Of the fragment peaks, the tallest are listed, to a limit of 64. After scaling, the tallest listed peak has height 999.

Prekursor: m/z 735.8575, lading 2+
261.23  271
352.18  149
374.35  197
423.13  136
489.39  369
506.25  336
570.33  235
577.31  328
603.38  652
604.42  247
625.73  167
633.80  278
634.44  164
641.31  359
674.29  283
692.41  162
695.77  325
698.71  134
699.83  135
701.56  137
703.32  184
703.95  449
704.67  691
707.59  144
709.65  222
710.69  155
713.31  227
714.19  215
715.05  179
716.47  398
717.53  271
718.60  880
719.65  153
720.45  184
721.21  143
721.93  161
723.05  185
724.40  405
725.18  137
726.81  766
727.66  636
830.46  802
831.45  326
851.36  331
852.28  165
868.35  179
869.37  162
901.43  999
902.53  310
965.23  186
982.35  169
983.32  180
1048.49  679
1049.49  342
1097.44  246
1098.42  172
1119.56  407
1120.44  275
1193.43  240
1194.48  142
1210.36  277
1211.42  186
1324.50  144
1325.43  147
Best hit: FGFAM(+15.99)ANLNDINK, probability 0.99
PTMs: oxidation on M5
Molecular formula: C65H99N17O20S
Theoretical neutral mass: 1469.6973 Da
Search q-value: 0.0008
Residues the ladder does not order: F1-G2
Assigned peaks: y2 261.23 | y3 374.35 | y4 489.39 | y5 603.38 | y6 716.47 | y7 830.46 | y8 901.43 | y9 1048.49 | y10 1119.56 | y11²⁺ 633.80 | b3 352.18 | b4 423.13 | b5 570.33 | b6 641.31 | b8 868.35 | b9 982.35 | b10 1097.44 | b12 1324.50 | b8-NH3 851.36 | p-H2O²⁺ 726.81 | y5 M+1 604.42 | y7 M+1 831.45 | b8-NH3 M+1 852.28 | y8 M+1 902.53 | y9 M+1 1049.49 | b10 M+1 1098.42 | y10 M+1 1120.44 | b12 M+1 1325.43

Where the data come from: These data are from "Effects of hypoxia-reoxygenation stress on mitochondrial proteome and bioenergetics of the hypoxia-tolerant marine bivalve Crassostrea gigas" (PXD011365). The analysed material came from Magallana gigas. The sample: material: gill mitochondria. The peptides come from proteins digested with trypsin. Tandem mass spectra were obtained by CID. Fragment masses are of low resolution, good to about 0.5 m/z.